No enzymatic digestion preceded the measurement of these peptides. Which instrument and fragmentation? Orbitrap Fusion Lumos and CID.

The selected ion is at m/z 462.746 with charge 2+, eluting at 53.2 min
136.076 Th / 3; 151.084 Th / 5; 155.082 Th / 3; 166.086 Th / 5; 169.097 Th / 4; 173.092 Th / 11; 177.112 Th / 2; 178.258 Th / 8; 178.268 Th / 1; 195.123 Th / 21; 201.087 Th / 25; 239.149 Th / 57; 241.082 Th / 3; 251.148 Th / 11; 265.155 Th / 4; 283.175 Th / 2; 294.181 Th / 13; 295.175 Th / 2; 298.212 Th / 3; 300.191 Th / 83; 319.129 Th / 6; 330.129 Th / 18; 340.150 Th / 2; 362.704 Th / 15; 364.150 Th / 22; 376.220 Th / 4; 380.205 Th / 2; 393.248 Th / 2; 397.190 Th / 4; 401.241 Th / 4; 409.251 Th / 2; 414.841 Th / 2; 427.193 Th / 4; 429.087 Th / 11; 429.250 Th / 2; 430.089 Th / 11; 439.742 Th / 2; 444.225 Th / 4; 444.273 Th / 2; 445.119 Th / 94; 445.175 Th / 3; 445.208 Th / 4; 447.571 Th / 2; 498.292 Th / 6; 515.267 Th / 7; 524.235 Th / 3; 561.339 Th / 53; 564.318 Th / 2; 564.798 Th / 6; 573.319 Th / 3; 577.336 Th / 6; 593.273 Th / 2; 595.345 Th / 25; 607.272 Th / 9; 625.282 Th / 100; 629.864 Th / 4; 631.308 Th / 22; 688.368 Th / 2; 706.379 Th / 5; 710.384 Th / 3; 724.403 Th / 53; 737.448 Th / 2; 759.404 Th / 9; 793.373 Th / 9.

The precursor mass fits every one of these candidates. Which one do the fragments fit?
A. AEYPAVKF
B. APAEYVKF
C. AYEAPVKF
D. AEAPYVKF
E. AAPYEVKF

A, which is AEYPAVKF. Matched b and y fragment ions: 11 for A, 7 for B, 8 for C, 9 for D and 6 for E.

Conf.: 0.99
Fragment annotation: {"136.076": "imm. Y", "166.086": "y1", "173.092": "a2", "201.087": "b2", "294.181": "y2", "362.704": "y6²⁺", "364.150": "b3", "376.220": "y3-NH3", "380.205": "b7²⁺", "393.248": "y3", "561.339": "y5", "631.308": "b6", "724.403": "y6", "759.404": "b7"}
Further peaks fit a co-eluting peptide: AEEPPTPAL/2 at m/z 462.74, with y3 300.191, b3 330.129, y4 401.241, y5 498.292, b5 524.235, y6 595.345, b6 625.282, b8 793.373